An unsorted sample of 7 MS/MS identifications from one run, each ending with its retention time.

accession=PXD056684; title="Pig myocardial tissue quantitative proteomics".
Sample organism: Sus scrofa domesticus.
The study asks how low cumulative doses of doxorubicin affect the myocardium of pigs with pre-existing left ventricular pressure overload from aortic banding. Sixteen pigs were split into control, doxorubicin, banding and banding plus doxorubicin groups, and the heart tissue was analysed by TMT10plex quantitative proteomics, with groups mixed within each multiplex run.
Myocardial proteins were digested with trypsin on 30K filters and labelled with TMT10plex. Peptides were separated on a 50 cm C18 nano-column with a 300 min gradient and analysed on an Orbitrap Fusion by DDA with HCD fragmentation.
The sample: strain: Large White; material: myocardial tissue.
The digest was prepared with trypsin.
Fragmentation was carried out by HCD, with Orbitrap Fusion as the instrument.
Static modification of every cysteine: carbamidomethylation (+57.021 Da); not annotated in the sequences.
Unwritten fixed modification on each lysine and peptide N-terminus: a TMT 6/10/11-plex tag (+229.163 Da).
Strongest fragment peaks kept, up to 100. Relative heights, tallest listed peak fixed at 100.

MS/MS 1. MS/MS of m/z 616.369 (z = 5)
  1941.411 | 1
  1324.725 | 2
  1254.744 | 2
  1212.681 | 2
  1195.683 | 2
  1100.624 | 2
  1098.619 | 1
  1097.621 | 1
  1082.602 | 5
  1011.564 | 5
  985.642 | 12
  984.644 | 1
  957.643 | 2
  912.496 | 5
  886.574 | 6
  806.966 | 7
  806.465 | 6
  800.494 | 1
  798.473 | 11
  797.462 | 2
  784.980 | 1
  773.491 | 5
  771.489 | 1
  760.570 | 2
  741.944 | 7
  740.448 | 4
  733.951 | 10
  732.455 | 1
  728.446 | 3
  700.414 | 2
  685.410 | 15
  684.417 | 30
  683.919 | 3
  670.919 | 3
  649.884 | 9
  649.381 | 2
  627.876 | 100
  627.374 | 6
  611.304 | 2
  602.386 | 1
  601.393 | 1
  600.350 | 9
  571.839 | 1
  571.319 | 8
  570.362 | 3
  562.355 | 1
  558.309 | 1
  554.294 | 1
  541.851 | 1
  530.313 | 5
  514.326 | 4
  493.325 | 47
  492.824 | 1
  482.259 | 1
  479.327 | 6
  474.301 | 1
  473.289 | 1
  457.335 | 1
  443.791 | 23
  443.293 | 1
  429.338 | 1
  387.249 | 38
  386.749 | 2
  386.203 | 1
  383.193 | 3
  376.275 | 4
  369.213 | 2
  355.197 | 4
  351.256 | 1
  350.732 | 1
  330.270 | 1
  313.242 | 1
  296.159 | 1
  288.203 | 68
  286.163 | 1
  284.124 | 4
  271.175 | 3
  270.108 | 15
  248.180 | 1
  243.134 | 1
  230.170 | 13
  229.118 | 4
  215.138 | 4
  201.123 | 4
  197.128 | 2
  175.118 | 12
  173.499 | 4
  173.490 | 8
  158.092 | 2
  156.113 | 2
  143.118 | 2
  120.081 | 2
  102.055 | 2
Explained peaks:
y1 +R	175.12
y2 +I	288.20
y5 +PAD	571.32
y5^2+	286.16
y7^2+ +KV	514.33
y8^2+ +D	571.84
y9^2+ +G	600.35
y10^2+ +V	649.88
y12^2+ +IA	741.94
y13^2+ +E	806.47
b3 +AKD	773.49
b3^2+	387.25
b4 +I	886.57
b4^2+	443.79
b5 +V	985.64
b5^2+	493.33
b6^2+ +P	541.85
b7^2+ +G	570.36
b8 +D	1254.74
b8^2+	627.88
b9^2+ +I	684.42
b10^2+ +V	733.95
b11^2+ +E	798.47
y1-NH3	158.09
y2-NH3	271.18
y3-NH3	386.20
y5-NH3	554.29
y13-H2O^2+	797.46
a5	957.64
VP internal	197.13
DI-CO internal	201.12
EI-CO internal	215.14
DI internal	229.12
EI internal	243.13
PGD internal	270.11
PAD internal	284.12
PGDI internal	383.19
KV-CO internal	429.34
KV internal	457.34
KD internal	473.29
PGDIV internal	482.26
GDK internal	530.31
PGDIVE internal	611.30
Imm-E	102.06
intact tag	230.17
y13^2+ isotope	806.97
Potential peptides:
#1 AKDIVPGDIVEIAVGDKVPADIR, probability 99%
Retention time: 195.6 min

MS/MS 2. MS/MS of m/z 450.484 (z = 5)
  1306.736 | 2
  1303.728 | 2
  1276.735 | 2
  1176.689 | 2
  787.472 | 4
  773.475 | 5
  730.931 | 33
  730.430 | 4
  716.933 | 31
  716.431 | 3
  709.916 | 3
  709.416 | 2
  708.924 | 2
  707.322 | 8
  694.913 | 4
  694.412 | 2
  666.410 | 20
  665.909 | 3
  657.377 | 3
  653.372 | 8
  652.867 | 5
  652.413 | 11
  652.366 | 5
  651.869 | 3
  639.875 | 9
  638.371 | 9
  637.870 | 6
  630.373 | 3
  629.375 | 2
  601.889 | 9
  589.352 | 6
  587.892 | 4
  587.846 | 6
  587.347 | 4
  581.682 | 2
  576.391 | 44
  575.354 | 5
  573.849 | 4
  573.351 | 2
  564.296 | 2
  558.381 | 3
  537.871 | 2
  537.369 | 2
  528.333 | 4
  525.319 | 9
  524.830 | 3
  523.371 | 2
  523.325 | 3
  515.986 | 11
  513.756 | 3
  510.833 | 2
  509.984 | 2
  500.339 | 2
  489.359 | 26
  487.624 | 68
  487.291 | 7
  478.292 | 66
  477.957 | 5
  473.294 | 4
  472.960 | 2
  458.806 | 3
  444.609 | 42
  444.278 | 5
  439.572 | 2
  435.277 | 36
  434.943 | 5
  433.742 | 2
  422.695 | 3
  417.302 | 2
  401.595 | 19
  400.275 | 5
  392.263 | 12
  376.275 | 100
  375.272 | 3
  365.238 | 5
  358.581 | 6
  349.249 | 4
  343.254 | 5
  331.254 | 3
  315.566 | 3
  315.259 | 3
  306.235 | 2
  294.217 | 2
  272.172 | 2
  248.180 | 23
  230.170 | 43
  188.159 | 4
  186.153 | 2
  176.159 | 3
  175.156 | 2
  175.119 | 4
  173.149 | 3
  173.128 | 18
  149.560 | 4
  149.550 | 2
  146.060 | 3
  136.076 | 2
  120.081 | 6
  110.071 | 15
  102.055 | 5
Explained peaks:
y1 +K	376.28
y2 +L	489.36
y3 +S	576.39
y9^2+	652.87
b1^2+ +K	294.22
b2^3+ +K	315.57
b3^2+ +E	537.37
b3^3+	358.58
b4^2+ +E	601.89
b4^3+	401.60
b5^2+ +E	666.41
b5^3+	444.61
b6^2+ +E	730.93
b6^3+	487.62
b7^2+ +L	787.47
b7^3+	525.32
b9^3+ +VS	587.35
y3-H2O	558.38
Imm-E	102.06
intact tag	230.17
b3^2+ isotope	537.87
y9^2+ isotope	653.37
Potential peptides:
#1 KKEEEELVSLK, probability 99%
Retention time: 72.9 min

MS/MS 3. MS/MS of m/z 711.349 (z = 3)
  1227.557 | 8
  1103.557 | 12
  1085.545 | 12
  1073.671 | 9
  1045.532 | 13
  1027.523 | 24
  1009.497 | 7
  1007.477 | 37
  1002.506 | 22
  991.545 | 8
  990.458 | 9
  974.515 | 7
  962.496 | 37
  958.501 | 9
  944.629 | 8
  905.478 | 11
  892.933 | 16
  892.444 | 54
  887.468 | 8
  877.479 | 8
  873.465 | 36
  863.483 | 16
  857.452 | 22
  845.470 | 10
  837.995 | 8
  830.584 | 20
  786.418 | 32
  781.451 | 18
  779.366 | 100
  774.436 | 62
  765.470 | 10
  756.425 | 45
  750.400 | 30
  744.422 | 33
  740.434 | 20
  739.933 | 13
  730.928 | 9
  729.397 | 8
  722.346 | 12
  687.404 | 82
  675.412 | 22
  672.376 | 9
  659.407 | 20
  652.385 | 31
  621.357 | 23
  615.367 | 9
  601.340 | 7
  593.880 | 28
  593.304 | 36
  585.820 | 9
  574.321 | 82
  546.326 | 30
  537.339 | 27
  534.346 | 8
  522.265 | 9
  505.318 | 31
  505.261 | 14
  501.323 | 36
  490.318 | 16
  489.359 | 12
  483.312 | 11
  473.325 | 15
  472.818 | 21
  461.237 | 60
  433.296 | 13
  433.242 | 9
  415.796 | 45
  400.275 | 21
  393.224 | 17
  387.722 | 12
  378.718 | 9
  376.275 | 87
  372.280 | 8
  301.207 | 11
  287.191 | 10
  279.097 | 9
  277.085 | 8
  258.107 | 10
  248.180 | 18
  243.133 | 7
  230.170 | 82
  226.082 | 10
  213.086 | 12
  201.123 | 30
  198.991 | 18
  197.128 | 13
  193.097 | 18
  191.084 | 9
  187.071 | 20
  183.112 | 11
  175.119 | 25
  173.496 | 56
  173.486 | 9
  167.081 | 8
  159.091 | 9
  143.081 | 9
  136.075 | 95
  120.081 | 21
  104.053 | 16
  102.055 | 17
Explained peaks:
y1 +R	175.12
y3 +FA	393.22
y4 +E	522.27
y5 +A	593.30
y6 +E	722.35
y7 +G	779.37
y8 +L	892.44
y9 +D	1007.48
y11 +GY	1227.56
b1 +A	301.21
b2 +C	461.24
b3 +L	574.32
b4 +I	687.40
b5 +S	774.44
b6 +M	905.48
b7 +G	962.50
y9-NH3	990.46
b5-H2O	756.43
b6-H2O	887.47
a2	433.24
a3	546.33
a4	659.41
a6	877.48
GEA internal	258.11
Imm-E	102.06
Imm-M	104.05
Imm-F	120.08
Imm-Y	136.08
intact tag	230.17
Potential peptides:
#1 ACLISMGYDLGEAEFAR, probability 99%
Likely also present: GITWGEETLM[+15.9949]EYLENPKK, 4+, precursor 711.14. Ions: y1 376.28, b2 400.28, b3 501.32, b5 744.42, y3 830.58, b6 873.47, y4 944.63, b7 1002.51, y5 1073.67, b8 1103.56
Retention time: 202.7 min

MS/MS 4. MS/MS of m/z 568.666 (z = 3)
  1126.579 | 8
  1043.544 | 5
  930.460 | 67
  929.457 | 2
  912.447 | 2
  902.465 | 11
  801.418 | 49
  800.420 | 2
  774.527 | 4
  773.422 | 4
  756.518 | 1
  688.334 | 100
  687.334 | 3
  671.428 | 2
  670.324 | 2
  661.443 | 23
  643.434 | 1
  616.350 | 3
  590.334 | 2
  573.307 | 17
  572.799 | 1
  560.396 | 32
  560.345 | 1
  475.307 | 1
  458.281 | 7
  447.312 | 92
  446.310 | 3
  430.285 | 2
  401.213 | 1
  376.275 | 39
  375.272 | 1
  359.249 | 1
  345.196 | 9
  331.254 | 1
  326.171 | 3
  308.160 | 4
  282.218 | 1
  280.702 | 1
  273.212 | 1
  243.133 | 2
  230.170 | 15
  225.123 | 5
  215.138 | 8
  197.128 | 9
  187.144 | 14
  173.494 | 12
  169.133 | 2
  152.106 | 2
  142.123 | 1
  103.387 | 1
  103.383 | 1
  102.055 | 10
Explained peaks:
y1 +K	376.28
y2 +A	447.31
y3 +L	560.40
y3^2+	280.70
y4 +T	661.44
y5 +L	774.53
b1 +D	345.20
b2 +I	458.28
b3 +D	573.31
b4 +D	688.33
b5 +L	801.42
b6 +E	930.46
b7 +L	1043.54
y1-NH3	359.25
y4-H2O	643.43
y5-H2O	756.52
b4-H2O	670.32
b6-H2O	912.45
b8-H2O	1126.58
a2	430.29
a5	773.42
a6	902.47
LT-CO internal	187.14
LT-H2O internal	197.13
LT internal	215.14
LE-H2O internal	225.12
LE internal	243.13
Imm-E	102.06
intact tag	230.17
Potential peptides:
#1 DIDDLELTLAK, probability 99%
Retention time: 187.6 min

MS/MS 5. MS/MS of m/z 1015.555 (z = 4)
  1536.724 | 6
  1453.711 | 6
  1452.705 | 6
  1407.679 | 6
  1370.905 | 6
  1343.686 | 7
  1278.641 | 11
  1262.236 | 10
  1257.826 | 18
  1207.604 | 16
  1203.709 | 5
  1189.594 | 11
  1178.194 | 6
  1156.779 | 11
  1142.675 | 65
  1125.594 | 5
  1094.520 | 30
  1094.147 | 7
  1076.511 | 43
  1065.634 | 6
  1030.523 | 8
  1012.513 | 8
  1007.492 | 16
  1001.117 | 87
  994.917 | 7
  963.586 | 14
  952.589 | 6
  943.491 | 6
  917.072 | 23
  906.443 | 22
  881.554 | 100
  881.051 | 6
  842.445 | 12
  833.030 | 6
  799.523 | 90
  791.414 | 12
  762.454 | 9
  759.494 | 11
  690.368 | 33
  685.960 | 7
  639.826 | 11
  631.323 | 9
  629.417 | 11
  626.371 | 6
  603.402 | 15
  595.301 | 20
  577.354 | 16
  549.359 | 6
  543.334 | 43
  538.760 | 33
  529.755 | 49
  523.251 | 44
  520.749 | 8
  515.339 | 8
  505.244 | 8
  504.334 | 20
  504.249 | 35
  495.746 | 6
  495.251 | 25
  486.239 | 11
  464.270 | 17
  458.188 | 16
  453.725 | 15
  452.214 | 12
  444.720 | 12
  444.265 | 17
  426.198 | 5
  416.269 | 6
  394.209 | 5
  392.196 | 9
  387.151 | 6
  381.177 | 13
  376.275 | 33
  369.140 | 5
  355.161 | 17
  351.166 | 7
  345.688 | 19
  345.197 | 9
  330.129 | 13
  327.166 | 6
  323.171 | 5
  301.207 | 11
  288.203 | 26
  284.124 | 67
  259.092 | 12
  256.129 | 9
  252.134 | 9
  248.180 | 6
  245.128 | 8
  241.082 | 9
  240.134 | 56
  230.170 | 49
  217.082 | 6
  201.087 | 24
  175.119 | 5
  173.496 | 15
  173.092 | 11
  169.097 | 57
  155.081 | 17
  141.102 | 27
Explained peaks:
y1 +K	376.28
y2 +Q	504.33
y3 +V	603.40
y5 +PV	799.52
y6 +K	1156.78
y7 +T	1257.83
y7^2+	629.42
y8 +I	1370.91
y8^2+	685.96
y9^2+ +F	759.49
y10^2+ +F	833.03
y11^2+ +P	881.55
y12^2+ +A	917.07
y13^2+ +A	952.59
y14^2+ +P	1001.12
y15^2+ +E	1065.63
y16^2+ +G	1094.15
y17^2+ +P	1142.68
y18^2+ +A	1178.19
y20^2+ +PA	1262.24
b1 +D	345.20
b2 +V	444.27
b3 +V	543.33
b4 +M[+15.9949]	690.37
b5 +T	791.41
b6 +D	906.44
b7 +T	1007.49
b8 +S	1094.52
b9 +I	1207.60
b10 +A	1278.64
b11 +E	1407.68
b12 +E	1536.72
b4-CH4SO	626.37
b6-CH4SO	842.45
b7-CH4SO	943.49
b8-CH4SO	1030.52
b8-H2O	1076.51
b9-H2O	1189.59
b11-CH4SO	1343.69
a2	416.27
a3	515.34
PA-CO internal	141.10
PG internal	155.08
PA internal	169.10
AE-CO internal	173.09
AE internal	201.09
TD internal	217.08
PAA internal	240.13
EE-H2O internal	241.08
PF internal	245.13
EE internal	259.09
PGE internal	284.12
AEE internal	330.13
APGE internal	355.16
PGEP internal	381.18
PFF internal	392.20
PAAPG internal	394.21
PGEPA internal	452.21
PAAPGE internal	523.25
PAAPFF internal	631.32
PFFITK internal	963.59
intact tag	230.17
Potential peptides:
#1 DVVM[+15.9949]TDTSIAEEPAAPGEPAAPFFITKPVVQK, probability 99%
Retention time: 206.8 min

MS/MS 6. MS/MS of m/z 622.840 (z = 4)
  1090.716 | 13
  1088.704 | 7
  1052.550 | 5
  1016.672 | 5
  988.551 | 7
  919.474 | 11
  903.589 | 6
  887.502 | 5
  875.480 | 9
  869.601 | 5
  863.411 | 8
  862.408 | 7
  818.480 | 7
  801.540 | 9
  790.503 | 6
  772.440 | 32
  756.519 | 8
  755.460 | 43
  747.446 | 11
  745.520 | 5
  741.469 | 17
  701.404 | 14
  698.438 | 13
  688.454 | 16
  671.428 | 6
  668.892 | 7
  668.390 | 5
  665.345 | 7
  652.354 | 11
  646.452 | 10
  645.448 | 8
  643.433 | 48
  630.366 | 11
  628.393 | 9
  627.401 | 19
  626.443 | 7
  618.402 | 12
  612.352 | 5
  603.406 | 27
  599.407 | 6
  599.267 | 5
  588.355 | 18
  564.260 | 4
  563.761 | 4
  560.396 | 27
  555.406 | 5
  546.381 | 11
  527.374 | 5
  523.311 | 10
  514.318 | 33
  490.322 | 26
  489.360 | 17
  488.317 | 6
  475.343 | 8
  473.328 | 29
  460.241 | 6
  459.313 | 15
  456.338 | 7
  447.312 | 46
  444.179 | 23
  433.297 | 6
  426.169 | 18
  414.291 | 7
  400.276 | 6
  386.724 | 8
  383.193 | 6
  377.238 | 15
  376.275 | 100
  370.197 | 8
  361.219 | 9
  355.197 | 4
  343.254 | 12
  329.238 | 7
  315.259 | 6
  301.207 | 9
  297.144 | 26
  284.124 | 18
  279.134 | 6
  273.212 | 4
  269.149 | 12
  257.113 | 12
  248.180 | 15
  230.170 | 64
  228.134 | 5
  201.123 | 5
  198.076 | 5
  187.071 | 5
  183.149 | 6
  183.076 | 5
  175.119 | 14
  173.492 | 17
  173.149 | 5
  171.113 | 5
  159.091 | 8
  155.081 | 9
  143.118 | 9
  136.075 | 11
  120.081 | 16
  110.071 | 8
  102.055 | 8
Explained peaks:
y1 +K	376.28
y2 +M[+15.9949]	523.31
y3 +E	652.35
y7	1052.55
b1 +A	301.21
b2 +V	400.28
b3 +N	514.32
b4 +I	627.40
b5 +A	698.44
b6 +G	755.46
y2-CH4SO	459.31
y3-CH4SO	588.36
y6-CH4SO	887.50
y7-CH4SO	988.55
a1	273.21
a4	599.41
GIG internal	228.13
GEP internal	284.12
PGEV internal	383.19
PGEVTD internal	599.27
Imm-E	102.06
intact tag	230.17
Potential peptides:
#1 AVNIAGIGEPGEVTDAIEM[+15.9949]K, probability 99%
Retention time: 178.2 min

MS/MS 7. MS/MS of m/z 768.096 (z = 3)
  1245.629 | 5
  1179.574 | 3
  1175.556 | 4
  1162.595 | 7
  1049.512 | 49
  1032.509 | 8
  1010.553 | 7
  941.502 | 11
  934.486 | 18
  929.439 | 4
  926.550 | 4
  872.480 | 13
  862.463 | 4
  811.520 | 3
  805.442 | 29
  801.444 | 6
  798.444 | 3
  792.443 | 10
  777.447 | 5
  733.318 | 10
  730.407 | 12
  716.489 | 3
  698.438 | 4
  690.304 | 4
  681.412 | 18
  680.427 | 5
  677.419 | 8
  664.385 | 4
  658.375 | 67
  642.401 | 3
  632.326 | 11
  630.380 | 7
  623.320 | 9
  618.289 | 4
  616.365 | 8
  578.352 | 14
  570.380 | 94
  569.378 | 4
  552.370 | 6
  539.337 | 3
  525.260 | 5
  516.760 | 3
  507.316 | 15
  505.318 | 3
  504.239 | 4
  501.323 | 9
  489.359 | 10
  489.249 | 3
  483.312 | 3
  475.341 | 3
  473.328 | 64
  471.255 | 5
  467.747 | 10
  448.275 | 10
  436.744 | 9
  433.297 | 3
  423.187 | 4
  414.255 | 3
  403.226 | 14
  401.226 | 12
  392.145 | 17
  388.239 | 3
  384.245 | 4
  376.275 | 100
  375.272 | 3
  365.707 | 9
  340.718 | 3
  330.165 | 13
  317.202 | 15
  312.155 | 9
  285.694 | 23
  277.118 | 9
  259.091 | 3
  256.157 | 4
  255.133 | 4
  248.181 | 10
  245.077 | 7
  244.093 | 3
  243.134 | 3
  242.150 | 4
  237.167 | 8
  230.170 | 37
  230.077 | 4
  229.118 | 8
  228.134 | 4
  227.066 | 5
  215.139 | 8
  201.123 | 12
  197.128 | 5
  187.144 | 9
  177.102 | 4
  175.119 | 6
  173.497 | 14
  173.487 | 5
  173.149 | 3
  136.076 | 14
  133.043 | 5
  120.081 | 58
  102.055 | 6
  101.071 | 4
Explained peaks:
y1 +K	376.28
y2 +P	473.33
y2^2+	237.17
y3 +P	570.38
y3^2+	285.69
y4 +Q	698.44
y5 +L	811.52
y6 +D	926.55
b1 +S	317.20
b2 +P	414.26
b4 +PF	658.38
b5 +F	805.44
b6 +E	934.49
b7 +D	1049.51
b8 +L	1162.60
y3-H2O	552.37
y4-H2O	680.43
y4-NH3	681.41
b9-H2O	1245.63
a3	483.31
a4	630.38
a5	777.45
LT-CO internal	187.14
LT-H2O internal	197.13
DL-CO internal	201.12
LT internal	215.14
ED-H2O internal	227.07
DL internal	229.12
LQ internal	242.15
ED internal	245.08
FE internal	277.12
DLT-H2O internal	312.16
DLT internal	330.17
FED internal	392.15
PPFF internal	489.25
PPFFE internal	618.29
PPFFED internal	733.32
Imm-Q	101.07
Imm-E	102.06
Imm-F	120.08
intact tag	230.17
Potential peptides:
#1 SPPFFEDLTLDLQPPK, probability 99%
Retention time: 258.4 min